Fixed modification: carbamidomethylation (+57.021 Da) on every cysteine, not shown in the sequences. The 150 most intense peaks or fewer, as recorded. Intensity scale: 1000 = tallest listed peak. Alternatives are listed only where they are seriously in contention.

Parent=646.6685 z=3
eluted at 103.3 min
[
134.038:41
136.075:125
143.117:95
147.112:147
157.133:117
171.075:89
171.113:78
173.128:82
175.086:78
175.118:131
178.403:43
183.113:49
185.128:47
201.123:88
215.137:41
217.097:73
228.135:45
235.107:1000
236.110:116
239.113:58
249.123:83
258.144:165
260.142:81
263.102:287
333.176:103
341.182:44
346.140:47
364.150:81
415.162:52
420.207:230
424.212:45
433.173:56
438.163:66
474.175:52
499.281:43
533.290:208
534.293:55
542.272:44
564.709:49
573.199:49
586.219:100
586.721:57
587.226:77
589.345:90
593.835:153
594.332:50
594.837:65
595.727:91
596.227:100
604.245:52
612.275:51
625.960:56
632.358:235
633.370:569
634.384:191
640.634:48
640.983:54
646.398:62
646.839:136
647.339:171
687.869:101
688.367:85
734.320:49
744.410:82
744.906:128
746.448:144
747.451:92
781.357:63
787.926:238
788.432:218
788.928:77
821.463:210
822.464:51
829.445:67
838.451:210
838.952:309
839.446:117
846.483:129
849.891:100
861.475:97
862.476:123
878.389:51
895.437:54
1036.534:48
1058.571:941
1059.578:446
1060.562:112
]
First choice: DFTSLGMKPDTIVLSGEK
Confidence: 99%
Modified residues: none | Formula: C85H140N20O29S | Precursor mass error: +1.1 ppm | Protein: Multifunctional fusion protein (secD, A0ABN3ZG29) | Taxon: Bacillus atrophaeus | Observed mass: 1936.984 Da | Residues the ladder does not order: D1-F2, G6-M7, P9-D10, T11-I12, G16-E17
Peak identities:
ion	m/z
a2	235.107
y10	1058.571
y10+i	1059.578
y16(2+)+i	838.952
b2	263.102
y15(2+)	787.926
y6	632.358
y4	420.207
y15(2+)+i	788.432
y16(2+)	838.451
y5	533.290
y2-H2O	258.144
y11(2+)	593.835
y1	147.112
y8	846.483
y14(2+)+i	744.906
a2+i	236.110
y3	333.176
y13(2+)	687.869
int LG-CO	143.117
int SL	201.123
y13(2+)+i	688.367
int FT	249.123
int SL-CO	173.128
y14(2+)	744.410
b3	364.150
int MK	260.142
int LG	171.113
y15(2+)+2i	788.928
y16-H2O(2+)	829.445
y11(2+)+2i	594.837
b4-H2O	433.173
y5+i	534.293
precursor-NH3(3+)	640.983
y11(2+)+i	594.332
int SL-H2O	183.113
b7-H2O	734.320
b3-H2O	346.140
int KPD	341.182
int TI	215.137

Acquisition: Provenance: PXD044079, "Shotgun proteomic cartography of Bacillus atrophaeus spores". Sample origin: Bacillus atrophaeus ATCC 9372. Sample conditions: strain: ATCC 9372; material: spores; extract: SDS-PAGE single band, trypsin digest. Enzyme: trypsin. These spectra were measured on Q Exactive HF.